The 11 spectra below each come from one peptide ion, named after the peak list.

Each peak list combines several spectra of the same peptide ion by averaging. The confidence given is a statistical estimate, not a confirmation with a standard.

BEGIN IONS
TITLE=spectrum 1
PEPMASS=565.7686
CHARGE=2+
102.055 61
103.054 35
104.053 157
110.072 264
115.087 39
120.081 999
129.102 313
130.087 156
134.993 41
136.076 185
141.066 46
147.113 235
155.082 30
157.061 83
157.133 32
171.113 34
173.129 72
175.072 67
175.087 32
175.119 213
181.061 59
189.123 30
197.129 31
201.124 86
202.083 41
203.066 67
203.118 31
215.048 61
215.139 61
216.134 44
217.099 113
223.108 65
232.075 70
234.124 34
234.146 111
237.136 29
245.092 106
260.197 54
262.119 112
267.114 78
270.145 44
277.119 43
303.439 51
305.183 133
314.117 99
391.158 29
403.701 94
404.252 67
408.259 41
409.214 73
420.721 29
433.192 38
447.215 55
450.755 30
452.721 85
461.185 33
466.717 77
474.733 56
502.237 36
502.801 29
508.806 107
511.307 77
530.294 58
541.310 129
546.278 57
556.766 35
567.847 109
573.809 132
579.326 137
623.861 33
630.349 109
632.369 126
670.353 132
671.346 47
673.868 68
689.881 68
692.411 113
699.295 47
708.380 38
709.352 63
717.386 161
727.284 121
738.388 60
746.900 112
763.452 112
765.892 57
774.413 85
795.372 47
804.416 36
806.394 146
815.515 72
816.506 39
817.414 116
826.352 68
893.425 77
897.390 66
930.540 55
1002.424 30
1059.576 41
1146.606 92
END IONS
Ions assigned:
y1: 147.11
y2: 234.15
y3: 305.18
y4: 404.25
y5: 541.31
y6: 670.35
y7: 817.41
y7^2: 409.21
y8^2: 474.73
b3: 314.12
b4: 461.19
b6: 727.28
b7: 826.35
b8: 897.39
y1-H2O: 129.10
y1-NH3: 130.09
y2-H2O: 216.13
a2: 155.08
a4: 433.19
a6: 699.30
p-H2O^2: 556.77
immonium E: 102.06
immonium M: 104.05
immonium H: 110.07
immonium F: 120.08
y6+i: 671.35
Top hit: Q(-17.03)AMFEHVASK, probability 99%
Cleavages seen: 8 of 9; Stretches of unproven order: Q1-A2

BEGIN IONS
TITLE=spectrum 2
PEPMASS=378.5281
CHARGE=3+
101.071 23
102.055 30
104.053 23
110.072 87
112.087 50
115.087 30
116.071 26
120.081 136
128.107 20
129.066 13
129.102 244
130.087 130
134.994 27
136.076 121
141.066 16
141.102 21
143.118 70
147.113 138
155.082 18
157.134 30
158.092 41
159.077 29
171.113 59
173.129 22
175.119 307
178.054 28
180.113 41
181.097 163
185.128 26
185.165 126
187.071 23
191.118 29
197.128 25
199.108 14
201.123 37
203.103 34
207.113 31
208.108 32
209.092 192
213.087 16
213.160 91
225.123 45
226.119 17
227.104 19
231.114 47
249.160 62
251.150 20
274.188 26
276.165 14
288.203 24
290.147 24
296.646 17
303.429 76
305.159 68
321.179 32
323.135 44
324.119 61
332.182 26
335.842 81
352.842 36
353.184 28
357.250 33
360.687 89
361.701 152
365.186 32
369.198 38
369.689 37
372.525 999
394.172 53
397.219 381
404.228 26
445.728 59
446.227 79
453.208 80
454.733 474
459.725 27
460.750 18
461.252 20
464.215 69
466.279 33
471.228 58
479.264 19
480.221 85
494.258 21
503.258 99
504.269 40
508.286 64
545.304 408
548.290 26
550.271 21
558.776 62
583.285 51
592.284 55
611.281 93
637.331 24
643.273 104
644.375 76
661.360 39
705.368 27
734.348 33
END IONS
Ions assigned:
y1: 175.12
y2: 290.15
y3: 453.21
y4^2: 305.16
y5^2: 361.70
y6^2: 397.22
y7^2: 454.73
y8^2: 503.26
y8^3: 335.84
b2: 226.12
y1-NH3: 158.09
y4-NH3: 592.28
y4-NH3^2: 296.65
y5-NH3: 705.37
y5-NH3^2: 353.18
y7-H2O^2: 445.73
y8-H2O^2: 494.26
b2-H2O: 208.11
b2-NH3: 209.09
b3-H2O: 323.14
b3-NH3: 324.12
b4-H2O: 394.17
b6-H2O^2: 332.18
b8-H2O^2: 471.23
a1: 101.07
p-H2O^3: 372.53
internal-AL-CO: 157.13
internal-DA-CO: 159.08
internal-AL: 185.13
internal-DA: 187.07
internal-PD: 213.09
internal-LRYD: 548.29
immonium R-NH3: 112.09
immonium Y: 136.08
Top hit: QPDALRYDR, probability 99%
Cleavages seen: 8 of 8; Stretches of unproven order: none

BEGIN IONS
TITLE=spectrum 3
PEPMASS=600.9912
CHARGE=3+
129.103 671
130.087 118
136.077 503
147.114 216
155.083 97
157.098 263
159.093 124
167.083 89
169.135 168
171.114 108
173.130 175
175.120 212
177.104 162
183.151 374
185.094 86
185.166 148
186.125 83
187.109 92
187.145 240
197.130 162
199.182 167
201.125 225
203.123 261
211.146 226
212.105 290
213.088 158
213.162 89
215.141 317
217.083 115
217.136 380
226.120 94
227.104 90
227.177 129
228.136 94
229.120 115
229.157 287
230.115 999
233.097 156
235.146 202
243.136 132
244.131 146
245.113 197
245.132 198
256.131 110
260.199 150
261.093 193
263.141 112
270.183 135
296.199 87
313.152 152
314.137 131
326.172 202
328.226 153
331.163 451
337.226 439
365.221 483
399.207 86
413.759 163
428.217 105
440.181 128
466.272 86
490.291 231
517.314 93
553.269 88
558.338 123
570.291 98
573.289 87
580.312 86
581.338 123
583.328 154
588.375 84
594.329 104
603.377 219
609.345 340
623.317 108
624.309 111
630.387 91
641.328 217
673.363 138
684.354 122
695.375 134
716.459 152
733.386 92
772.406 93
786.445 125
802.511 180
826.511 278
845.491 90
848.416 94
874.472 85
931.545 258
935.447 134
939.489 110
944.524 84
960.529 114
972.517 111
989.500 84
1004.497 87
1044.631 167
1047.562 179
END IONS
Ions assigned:
y1: 147.11
y2: 260.20
y4: 490.29
y5: 603.38
y6: 716.46
y8: 960.53
y9: 1047.56
b5: 570.29
b6: 641.33
y1-H2O: 129.10
y1-NH3: 130.09
b4-NH3: 440.18
b5-NH3: 553.27
b6-H2O: 623.32
Top hit: QQEALALSDELITELK, probability 90%
Cleavages seen: 9 of 15; Stretches of unproven order: Q1-L5, D9-E10, T13-E14

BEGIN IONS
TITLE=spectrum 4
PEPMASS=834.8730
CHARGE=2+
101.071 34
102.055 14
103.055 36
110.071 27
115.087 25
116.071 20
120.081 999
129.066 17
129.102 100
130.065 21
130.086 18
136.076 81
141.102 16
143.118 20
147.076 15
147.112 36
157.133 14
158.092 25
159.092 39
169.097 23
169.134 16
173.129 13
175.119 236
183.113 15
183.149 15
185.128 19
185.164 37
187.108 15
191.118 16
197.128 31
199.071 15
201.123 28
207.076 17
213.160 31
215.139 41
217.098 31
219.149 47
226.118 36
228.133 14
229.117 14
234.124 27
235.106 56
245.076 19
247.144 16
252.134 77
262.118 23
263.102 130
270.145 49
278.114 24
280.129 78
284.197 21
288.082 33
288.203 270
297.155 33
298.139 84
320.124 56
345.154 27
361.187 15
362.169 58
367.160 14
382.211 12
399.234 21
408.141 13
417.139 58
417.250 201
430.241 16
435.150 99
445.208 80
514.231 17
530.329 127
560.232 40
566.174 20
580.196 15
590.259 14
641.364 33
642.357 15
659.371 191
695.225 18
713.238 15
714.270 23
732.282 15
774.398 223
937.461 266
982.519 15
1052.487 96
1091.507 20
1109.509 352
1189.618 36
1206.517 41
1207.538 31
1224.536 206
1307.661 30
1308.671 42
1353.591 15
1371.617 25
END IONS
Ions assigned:
y1: 175.12
y2: 288.20
y4: 530.33
y5: 659.37
y6: 774.40
y7: 937.46
y8: 1052.49
y9: 1109.51
y10: 1224.54
b2: 199.07
b3: 298.14
b4: 445.21
b5: 560.23
b7: 732.28
y1-NH3: 158.09
y3-H2O: 399.23
y5-H2O: 641.36
y9-H2O: 1091.51
y10-H2O: 1206.52
y11-H2O: 1353.59
b3-H2O: 280.13
b7-H2O: 714.27
a3: 270.15
internal-SV-H2O: 169.10
internal-SV: 187.11
internal-VF-CO: 219.15
internal-FD-CO: 235.11
internal-DE: 245.08
internal-VF: 247.14
internal-FD: 263.10
internal-DGD: 288.08
internal-FDG: 320.12
internal-VFD: 362.17
internal-YDE: 408.14
internal-FDGD: 435.15
immonium E: 102.06
immonium F: 120.08
immonium Y: 136.08
y5-H2O+i: 642.36
y10-H2O+i: 1207.54
Top hit: Q(-17.03)SVFDGDYDEIEIR, probability 99%
Cleavages seen: 11 of 13; Stretches of unproven order: Q1-S2, I11-E12

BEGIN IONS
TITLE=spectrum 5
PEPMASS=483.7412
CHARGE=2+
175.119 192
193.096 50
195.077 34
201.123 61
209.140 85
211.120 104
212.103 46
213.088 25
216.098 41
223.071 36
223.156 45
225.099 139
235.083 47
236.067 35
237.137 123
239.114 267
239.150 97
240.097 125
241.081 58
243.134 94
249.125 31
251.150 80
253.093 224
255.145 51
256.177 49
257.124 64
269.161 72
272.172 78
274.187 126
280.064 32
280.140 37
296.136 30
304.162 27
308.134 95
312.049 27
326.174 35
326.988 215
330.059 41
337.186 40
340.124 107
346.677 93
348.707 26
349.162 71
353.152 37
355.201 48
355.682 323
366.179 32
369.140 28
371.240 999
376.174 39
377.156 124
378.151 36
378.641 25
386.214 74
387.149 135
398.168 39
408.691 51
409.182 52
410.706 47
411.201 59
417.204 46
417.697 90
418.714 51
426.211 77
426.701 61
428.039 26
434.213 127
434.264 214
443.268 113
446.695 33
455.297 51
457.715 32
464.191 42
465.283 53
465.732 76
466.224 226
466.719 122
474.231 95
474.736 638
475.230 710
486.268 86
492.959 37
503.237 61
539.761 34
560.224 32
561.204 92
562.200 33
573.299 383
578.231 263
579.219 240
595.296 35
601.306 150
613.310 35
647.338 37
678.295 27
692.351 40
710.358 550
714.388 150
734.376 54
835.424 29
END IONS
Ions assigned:
y2: 272.17
y3: 371.24
y4: 486.27
y5: 573.30
y6: 710.36
y6^2: 355.68
b2: 257.12
b7^2: 426.21
y2-NH3: 255.15
y6-H2O: 692.35
y6-H2O^2: 346.68
y7-H2O^2: 410.71
y7-NH3^2: 411.20
b2-H2O: 239.11
b2-NH3: 240.10
b3-H2O: 376.17
b3-NH3: 377.16
b4-NH3: 464.19
b5-H2O: 578.23
b5-NH3: 579.22
b7-H2O^2: 417.20
b7-NH3^2: 417.70
p-H2O^2: 474.74
p-NH3^2: 475.23
internal-HS: 225.10
internal-VR: 256.18
internal-HSD: 340.12
internal-QHS: 353.15
Top hit: QQHSDVRP, probability 99%
Cleavages seen: 6 of 7; Stretches of unproven order: none

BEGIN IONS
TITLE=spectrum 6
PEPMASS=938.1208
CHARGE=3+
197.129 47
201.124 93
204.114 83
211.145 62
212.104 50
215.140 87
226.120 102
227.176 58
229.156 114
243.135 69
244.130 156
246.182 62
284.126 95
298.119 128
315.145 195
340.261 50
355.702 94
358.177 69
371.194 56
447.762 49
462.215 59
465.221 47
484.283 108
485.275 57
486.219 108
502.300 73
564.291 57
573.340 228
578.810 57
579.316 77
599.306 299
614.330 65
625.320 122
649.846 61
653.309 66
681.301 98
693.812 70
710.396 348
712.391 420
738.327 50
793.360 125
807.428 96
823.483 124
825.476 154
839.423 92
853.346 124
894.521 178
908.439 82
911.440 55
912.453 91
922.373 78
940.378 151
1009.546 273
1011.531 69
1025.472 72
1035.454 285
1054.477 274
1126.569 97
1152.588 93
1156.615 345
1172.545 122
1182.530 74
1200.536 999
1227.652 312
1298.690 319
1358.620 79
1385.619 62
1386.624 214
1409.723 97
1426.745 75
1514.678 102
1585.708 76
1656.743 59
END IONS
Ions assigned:
y2: 246.18
y4: 502.30
y5: 573.34
y6: 710.40
y6^2: 355.70
y7: 823.48
y8: 894.52
y8^2: 447.76
y9: 1009.55
y10: 1156.62
y10^2: 578.81
y11: 1227.65
y11^2: 614.33
y12: 1298.69
y12^2: 649.85
y13: 1426.75
b3: 358.18
b6: 681.30
b7: 738.33
b8: 853.35
b9: 940.38
b11: 1200.54
b12: 1386.62
b12^2: 693.81
b13: 1514.68
b14: 1585.71
b14^2: 793.36
b15: 1656.74
y2-NH3: 229.16
y4-H2O: 484.28
y4-NH3: 485.28
y13-NH3: 1409.72
b9-H2O: 922.37
b10-H2O: 1035.45
b11-H2O: 1182.53
a6: 653.31
a11: 1172.55
a12: 1358.62
internal-SL: 201.12
internal-WQ: 315.15
internal-FWQ: 462.22
internal-HAQQ: 465.22
y10^2+i: 579.32
Top hit: Q(-17.03)FVADHGDSLFWQAAFDALHAQQVK, probability 99%
Cleavages seen: 17 of 24; Stretches of unproven order: Q1-V3, A4-H6, L10-F11, V24-K25

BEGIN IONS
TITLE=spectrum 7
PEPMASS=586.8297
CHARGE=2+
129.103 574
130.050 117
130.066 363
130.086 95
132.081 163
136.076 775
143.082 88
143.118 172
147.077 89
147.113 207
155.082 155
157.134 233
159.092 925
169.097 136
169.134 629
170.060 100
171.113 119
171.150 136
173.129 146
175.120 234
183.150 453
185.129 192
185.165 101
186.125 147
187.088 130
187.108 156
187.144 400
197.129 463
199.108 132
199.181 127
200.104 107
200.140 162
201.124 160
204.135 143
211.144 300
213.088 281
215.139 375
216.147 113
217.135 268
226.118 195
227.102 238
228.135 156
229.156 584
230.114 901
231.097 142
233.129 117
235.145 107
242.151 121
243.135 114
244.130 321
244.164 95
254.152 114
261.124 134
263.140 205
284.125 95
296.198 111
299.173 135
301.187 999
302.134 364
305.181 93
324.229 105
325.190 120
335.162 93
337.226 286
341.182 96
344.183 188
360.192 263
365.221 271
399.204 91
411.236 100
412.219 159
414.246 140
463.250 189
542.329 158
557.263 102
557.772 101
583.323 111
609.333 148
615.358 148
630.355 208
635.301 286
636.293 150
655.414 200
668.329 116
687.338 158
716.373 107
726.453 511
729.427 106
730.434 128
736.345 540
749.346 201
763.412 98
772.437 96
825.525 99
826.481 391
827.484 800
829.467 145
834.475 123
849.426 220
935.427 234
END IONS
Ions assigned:
y1: 147.11
y2: 204.14
y3: 305.18
y5: 463.25
y7: 635.30
y8: 736.35
y9: 849.43
b2: 211.14
b3: 324.23
y1-H2O: 129.10
y1-NH3: 130.09
y2-H2O: 186.13
y2-NH3: 187.11
a2: 183.15
y7+i: 636.29
Top hit: PLLITGDTGTGK, probability 90%
Cleavages seen: 8 of 11; Stretches of unproven order: P1-L2, G6-D7, T8-G9

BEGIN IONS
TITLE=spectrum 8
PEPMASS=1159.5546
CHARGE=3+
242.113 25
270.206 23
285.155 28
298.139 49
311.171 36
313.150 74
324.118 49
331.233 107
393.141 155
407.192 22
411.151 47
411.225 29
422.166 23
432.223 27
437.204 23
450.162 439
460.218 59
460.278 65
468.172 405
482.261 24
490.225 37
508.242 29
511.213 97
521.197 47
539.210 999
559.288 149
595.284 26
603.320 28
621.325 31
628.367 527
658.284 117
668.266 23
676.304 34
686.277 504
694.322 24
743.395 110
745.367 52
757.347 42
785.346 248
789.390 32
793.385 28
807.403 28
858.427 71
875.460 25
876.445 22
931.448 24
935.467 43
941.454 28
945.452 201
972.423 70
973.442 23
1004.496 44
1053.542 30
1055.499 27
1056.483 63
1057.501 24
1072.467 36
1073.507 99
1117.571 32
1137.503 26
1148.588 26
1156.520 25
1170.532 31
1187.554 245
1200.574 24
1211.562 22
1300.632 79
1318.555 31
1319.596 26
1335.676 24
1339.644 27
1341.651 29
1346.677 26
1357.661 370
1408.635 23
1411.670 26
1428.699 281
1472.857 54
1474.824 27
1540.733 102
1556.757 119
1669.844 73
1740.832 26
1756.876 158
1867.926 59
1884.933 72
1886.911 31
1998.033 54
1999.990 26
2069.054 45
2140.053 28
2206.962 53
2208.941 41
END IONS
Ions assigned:
y3: 331.23
y4: 460.28
y6: 628.37
y7: 743.40
y8: 858.43
y9: 945.45
y10: 1073.51
y11: 1187.55
y12: 1300.63
y13: 1357.66
y14: 1428.70
y15: 1556.76
y16: 1669.84
y17: 1756.88
b3: 324.12
b4: 411.15
b5: 468.17
b6: 539.21
b7: 686.28
b8: 785.35
b10: 1072.47
y10-H2O: 1055.50
y10-NH3: 1056.48
y11-NH3: 1170.53
y13-H2O: 1339.64
y14-NH3: 1411.67
b4-H2O: 393.14
b5-H2O: 450.16
b6-H2O: 521.20
b7-H2O: 668.27
a6: 511.21
a7: 658.28
a8: 757.35
internal-PSG: 242.11
internal-GLN: 285.16
internal-PAE: 298.14
internal-PSGA: 313.15
internal-TYAA: 407.19
internal-PAEI: 411.23
internal-TTYA: 437.20
internal-PSGAF: 460.22
internal-PAEIA: 482.26
internal-PSGAFV: 559.29
y10-NH3+i: 1057.50
Top hit: Q(-17.03)DPSGAFVWTTYAALQ(+0.98)SLQAGLNQSDDPAEIAK, probability 99%
Cleavages seen: 21 of 32; Stretches of unproven order: Q1-P3, W9-T10, T11-Q16, P28-A29, I31-K33

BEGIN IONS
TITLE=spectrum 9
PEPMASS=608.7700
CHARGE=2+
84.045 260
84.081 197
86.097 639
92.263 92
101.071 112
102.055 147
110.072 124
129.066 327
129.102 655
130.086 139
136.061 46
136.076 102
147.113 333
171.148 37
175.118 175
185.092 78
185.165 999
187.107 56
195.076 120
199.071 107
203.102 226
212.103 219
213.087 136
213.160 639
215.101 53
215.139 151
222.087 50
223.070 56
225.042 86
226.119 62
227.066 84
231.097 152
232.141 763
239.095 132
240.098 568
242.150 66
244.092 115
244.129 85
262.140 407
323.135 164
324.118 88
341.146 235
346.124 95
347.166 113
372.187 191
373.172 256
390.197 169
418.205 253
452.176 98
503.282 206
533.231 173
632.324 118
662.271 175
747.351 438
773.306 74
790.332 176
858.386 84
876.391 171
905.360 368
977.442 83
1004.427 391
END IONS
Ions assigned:
y1: 147.11
y2: 262.14
y3: 390.20
y4: 503.28
y5: 632.32
y6: 747.35
y7: 876.39
y8: 977.44
b2: 240.10
b3: 341.15
y1-H2O: 129.10
y1-NH3: 130.09
y2-H2O: 244.13
y3-H2O: 372.19
y3-NH3: 373.17
y7-H2O: 858.39
b2-H2O: 222.09
b2-NH3: 223.07
b3-H2O: 323.14
b3-NH3: 324.12
b4-H2O: 452.18
a1: 84.05
a2: 212.10
internal-TED: 346.12
immonium K-NH3: 84.08
immonium L/I: 86.10
immonium Q: 101.07
immonium E: 102.06
Top hit: Q(-17.03)QTEDELQDK, probability 99%
Cleavages seen: 8 of 9; Stretches of unproven order: Q1-Q2

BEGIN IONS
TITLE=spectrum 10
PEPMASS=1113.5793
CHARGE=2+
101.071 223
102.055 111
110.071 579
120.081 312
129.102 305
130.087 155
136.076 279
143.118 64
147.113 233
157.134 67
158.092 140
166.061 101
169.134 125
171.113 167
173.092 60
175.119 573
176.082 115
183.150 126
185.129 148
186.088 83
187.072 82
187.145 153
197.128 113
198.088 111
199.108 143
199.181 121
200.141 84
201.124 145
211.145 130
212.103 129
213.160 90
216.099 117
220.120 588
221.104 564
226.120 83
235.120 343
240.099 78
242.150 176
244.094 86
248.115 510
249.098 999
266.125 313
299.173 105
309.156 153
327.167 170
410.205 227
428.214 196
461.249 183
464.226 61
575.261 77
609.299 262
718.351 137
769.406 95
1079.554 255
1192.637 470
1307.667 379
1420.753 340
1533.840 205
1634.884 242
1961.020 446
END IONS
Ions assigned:
y1: 175.12
y4: 461.25
y6: 718.35
y9: 1079.55
y10: 1192.64
y11: 1307.67
y12: 1420.75
y13: 1533.84
y14: 1634.88
y17: 1961.02
b2: 266.13
b4: 464.23
y1-NH3: 158.09
b2-H2O: 248.12
b2-NH3: 249.10
b5-NH3: 575.26
a1: 101.07
internal-PT-CO: 171.11
internal-QG: 186.09
internal-PT: 199.11
internal-HP: 235.12
internal-IQ: 242.15
internal-PTQ-H2O: 309.16
internal-PTQ: 327.17
internal-PTQT: 428.21
immonium E: 102.06
immonium H: 110.07
immonium F: 120.08
Top hit: QHPTQTLLDLFTIQETQGR, probability 99%
Cleavages seen: 11 of 18; Stretches of unproven order: Q1-H2, P3-T4, F11-I13, Q14-E15, T16-G18

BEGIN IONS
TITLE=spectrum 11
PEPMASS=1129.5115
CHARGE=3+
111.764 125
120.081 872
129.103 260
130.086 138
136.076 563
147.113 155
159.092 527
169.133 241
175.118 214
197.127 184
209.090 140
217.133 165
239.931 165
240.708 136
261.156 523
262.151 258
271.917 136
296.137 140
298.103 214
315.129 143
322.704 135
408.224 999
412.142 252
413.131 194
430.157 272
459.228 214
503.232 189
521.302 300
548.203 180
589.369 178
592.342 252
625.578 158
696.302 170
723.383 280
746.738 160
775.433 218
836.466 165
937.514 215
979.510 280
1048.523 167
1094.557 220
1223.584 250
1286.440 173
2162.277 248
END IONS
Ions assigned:
y1: 147.11
y2: 261.16
y3: 408.22
y4: 521.30
y5: 592.34
y6: 723.38
y7: 836.47
y8: 937.51
b3: 315.13
b4: 430.16
y1-H2O: 129.10
y1-NH3: 130.09
b3-NH3: 298.10
b4-H2O: 412.14
b4-NH3: 413.13
internal-PFVD: 459.23
immonium F: 120.08
immonium Y: 136.08
immonium W: 159.09
Top hit: QDADYPFVDWNFSGTTEEEFATLMAIFNK, probability 90%
Cleavages seen: 10 of 28; Stretches of unproven order: Q1-A3, Y5-A21

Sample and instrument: Sample from Escherichia coli. Method used for fragmentation: HCD.